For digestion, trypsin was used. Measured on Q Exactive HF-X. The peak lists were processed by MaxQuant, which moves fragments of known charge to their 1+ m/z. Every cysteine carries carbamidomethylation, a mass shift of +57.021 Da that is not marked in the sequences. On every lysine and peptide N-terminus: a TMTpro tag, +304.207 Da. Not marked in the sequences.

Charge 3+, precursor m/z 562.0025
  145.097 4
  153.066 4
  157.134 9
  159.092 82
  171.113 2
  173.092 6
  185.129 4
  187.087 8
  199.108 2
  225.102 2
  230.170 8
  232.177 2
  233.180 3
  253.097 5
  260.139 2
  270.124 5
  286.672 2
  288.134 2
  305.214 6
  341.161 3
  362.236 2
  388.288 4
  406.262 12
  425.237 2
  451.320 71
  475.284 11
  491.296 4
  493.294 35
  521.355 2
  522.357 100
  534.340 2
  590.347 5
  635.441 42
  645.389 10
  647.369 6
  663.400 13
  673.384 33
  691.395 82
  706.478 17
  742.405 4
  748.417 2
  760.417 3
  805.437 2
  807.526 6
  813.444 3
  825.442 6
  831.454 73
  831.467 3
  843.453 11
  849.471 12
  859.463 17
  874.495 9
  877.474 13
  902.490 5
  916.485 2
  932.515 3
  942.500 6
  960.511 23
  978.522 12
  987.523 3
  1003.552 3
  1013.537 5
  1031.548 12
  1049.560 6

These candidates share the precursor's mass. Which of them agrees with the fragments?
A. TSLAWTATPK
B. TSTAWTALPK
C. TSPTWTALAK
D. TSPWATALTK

Result: C, TSPTWTALAK.

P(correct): 0.99
Peak identities:
- 522.36: y2
- 159.09: immonium W
- 691.40: b4
- 451.32: y1
- 635.44: y3
- 493.29: b2
- 673.38: b4-H2O
- 960.51: b6-H2O
- 859.46: b5-H2O
- 706.48: y4
- 877.47: b5
- 663.40: a4
- 1031.55: b7-H2O
- 406.26: b1
- 978.52: b6
- 475.28: b2-H2O
- 157.13: internal-AL-CO
- 1049.56: b7
- 305.21: whole tag
- 173.09: internal-TA
- 807.53: y5
- 270.12: internal-TW-H2O
- 590.35: b3
- 185.13: internal-AL
- 145.10: internal-TA-CO
- 288.13: internal-TW
- 171.11: internal-PT-CO
- 199.11: internal-PT
- 260.14: internal-TW-CO